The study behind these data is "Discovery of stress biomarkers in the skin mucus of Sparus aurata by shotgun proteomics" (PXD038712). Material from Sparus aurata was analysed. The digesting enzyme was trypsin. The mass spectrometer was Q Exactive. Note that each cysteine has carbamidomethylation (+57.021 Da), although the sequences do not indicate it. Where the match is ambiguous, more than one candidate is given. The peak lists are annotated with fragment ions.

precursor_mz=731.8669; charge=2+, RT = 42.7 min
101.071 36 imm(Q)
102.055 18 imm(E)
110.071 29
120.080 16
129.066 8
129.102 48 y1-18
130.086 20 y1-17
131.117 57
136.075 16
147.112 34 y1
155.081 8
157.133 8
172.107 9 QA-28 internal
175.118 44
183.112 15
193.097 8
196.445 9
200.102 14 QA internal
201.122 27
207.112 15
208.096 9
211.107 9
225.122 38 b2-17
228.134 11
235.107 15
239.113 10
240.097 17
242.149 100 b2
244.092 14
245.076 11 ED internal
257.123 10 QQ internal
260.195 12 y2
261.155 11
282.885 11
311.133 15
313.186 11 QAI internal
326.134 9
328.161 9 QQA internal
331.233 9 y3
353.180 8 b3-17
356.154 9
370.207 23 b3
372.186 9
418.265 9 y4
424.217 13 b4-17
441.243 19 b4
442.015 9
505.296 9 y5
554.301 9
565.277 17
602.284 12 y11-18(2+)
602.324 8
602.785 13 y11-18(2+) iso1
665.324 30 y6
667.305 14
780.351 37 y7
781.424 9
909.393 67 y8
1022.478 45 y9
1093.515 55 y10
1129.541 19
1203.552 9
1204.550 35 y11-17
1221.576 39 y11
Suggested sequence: LQQAIEDCSSAIK (very strong)
Modifications: only the fixed ones
Theoretical neutral mass: 1461.7133 Da
Share of listed intensity explained: 61%
Bonds covered: 11 of 12
Protein's organism: Sparus aurata
Measured neutral mass: 1461.719 Da
Residues the ladder does not order: L1-Q2